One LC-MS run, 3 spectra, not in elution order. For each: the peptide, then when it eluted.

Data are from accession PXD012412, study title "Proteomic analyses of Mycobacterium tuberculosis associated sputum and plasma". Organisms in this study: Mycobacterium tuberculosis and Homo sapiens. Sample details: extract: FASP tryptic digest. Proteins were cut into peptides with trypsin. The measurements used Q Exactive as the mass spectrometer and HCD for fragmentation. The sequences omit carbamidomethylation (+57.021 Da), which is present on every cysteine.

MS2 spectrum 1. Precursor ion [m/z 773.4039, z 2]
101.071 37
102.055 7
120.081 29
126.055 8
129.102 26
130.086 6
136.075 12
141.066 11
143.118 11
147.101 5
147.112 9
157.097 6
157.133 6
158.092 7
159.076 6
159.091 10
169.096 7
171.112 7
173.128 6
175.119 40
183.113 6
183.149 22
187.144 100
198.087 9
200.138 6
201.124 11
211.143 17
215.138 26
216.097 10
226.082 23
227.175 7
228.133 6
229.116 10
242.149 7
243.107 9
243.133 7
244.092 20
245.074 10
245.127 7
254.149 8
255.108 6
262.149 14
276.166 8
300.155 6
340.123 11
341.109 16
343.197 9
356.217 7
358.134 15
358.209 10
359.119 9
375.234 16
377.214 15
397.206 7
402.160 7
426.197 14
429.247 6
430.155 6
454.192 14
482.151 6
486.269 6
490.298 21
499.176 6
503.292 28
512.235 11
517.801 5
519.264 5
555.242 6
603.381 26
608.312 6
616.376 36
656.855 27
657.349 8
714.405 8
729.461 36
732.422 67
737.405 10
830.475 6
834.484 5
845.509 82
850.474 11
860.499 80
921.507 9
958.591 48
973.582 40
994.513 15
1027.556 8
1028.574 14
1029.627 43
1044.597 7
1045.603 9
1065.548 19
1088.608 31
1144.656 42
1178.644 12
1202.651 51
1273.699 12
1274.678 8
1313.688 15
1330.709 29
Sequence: GTNEDALIEILTTR
Estimated probability: 99%
Not ruled out: none
Peak identities: 845.509 = y7 | 732.422 = y6 | 958.591 = y8 | 1029.627 = y9 | 1144.656 = y10 | 175.119 = y1 | 603.381 = y5 | 490.298 = y4 | 341.109 = internal-NED-18 | 377.214 = y3 | 1273.699 = y11 | 141.066 = b2-18 | 359.119 = internal-NED | 276.166 = y2 | 158.092 = y1-17 | 245.127 = a3 | 102.055 = E immonium | 356.217 = internal-LIE | 402.160 = b4 | 430.155 = internal-NEDA | 255.108 = b3-18 | 159.076 = b2 | 300.155 = internal-DAL | 499.176 = b5-18
Eluted at 103.3 min

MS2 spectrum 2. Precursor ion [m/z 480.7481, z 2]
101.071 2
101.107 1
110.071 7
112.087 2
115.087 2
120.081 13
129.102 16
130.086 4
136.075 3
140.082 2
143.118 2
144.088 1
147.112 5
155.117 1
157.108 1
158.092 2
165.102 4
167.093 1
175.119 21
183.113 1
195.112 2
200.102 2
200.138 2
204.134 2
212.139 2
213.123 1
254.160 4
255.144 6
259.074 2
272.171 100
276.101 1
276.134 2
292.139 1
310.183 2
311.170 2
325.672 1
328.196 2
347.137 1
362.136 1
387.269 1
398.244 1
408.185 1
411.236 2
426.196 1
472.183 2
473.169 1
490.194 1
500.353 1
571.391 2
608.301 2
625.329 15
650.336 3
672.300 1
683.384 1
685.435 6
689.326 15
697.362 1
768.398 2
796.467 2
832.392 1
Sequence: KAQM[Oxidation]VDPR
Estimated probability: 99%
Not ruled out: none
Peak identities: 272.171 = y2 | 175.119 = y1 | 689.326 = b6 | 625.329 = b6-64 | 255.144 = y2-17 | 254.160 = y2-18 | 158.092 = y1-17 | 112.087 = R-17 immonium | 411.236 = b4-64 | 200.138 = b2 | 311.170 = b3-17 | 200.102 = internal-AQ | 310.183 = b3-18 | 768.398 = y7-64 | 328.196 = b3 | 101.071 = Q immonium | 362.136 = internal-M[Oxidation]VD | 490.194 = internal-QM[Oxidation]VD | 672.300 = b6-17 | 347.137 = internal-AQM[Oxidation] | 697.362 = y6-64 | 157.108 = y1-18 | 183.113 = b2-17 | 408.185 = y7-17(2+) | 101.107 = a1 | 832.392 = y7 | 276.101 = internal-QM[Oxidation]
Eluted at 35.5 min

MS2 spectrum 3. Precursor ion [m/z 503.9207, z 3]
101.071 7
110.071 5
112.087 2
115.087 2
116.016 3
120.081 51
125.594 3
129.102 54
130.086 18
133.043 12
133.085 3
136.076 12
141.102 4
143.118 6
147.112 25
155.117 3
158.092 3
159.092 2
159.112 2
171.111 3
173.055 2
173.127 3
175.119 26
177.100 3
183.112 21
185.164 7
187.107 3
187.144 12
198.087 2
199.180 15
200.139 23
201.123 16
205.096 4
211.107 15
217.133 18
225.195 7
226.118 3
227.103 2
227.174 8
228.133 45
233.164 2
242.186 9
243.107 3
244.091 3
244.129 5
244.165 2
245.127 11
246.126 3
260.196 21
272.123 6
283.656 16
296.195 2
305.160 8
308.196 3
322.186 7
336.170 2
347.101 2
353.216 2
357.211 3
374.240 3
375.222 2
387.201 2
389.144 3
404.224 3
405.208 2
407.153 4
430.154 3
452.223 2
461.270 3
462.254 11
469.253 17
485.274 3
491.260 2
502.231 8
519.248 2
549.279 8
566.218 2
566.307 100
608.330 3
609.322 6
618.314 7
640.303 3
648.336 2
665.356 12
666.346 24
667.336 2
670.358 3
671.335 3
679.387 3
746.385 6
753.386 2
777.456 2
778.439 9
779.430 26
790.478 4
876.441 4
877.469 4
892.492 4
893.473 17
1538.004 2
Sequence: IKN[Deamidated]QADCIPFFR
Estimated probability: 98%
Not ruled out: none
Peak identities: 566.307 = y4 | 120.081 = F immonium | 175.119 = y1 | 469.253 = y3 | 283.656 = y4(2+) | 133.043 = C(cam) immonium | 242.186 = b2 | 549.279 = y4-17 | 305.160 = y2-17 | 322.186 = y2 | 101.071 = Q immonium | 430.154 = internal-N[Deamidated]QAD | 357.211 = b3 | 389.144 = internal-DCI | 671.335 = b6 | 158.092 = y1-17 | 485.274 = b4 | 679.387 = y5 | 112.087 = R-17 immonium | 452.223 = y3-17 | 336.170 = b6(2+) | 347.101 = internal-ADC
Eluted at 67.7 min